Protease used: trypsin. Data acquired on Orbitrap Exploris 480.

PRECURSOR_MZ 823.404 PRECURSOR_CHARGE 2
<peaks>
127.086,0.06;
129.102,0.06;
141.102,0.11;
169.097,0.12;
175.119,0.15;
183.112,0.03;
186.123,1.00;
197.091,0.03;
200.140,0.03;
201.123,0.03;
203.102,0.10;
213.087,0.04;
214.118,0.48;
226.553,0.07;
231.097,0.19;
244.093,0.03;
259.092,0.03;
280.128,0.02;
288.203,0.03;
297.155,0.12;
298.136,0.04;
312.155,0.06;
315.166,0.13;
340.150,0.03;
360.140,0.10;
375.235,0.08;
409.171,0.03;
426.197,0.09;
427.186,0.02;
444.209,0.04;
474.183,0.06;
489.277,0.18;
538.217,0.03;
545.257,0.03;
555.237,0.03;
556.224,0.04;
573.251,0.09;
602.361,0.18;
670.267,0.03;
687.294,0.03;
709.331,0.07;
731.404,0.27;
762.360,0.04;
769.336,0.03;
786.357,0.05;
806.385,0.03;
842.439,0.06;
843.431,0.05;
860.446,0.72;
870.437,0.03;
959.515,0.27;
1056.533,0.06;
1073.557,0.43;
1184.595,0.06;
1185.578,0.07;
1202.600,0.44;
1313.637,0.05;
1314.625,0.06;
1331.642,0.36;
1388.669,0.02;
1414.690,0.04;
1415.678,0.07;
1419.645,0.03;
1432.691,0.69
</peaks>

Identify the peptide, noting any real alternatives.
NVTEENVEEINSLR - 99%

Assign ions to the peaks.
y1 at 175.119, internal-VT-H2O at 183.112, a2 at 186.123, b2-NH3 at 197.091, internal-VT at 201.123, internal-TE-CO at 203.102, internal-TE-H2O at 213.087, b2 at 214.118, internal-TE at 231.097, internal-EN at 244.093, internal-EE at 259.092, y2 at 288.203, b3-H2O at 297.155, b3-NH3 at 298.136, b3 at 315.166, internal-TEE at 360.140, y3 at 375.235, b4-H2O at 426.197, b4-NH3 at 427.186, b4 at 444.209, internal-TEEN at 474.183, y4 at 489.277, a5 at 545.257, b5-H2O at 555.237, b5-NH3 at 556.224, b5 at 573.251, y5 at 602.361, b6-NH3 at 670.267, b6 at 687.294, y6 at 731.404, b7-NH3 at 769.336, b7 at 786.357, y7-H2O at 842.439, y7 at 860.446, y8 at 959.515, y9-NH3 at 1056.533, y9 at 1073.557, y10-H2O at 1184.595, y10-NH3 at 1185.578, y10 at 1202.600, y11-H2O at 1313.637, y11-NH3 at 1314.625, y11 at 1331.642, y12-H2O at 1414.690, y12 at 1432.691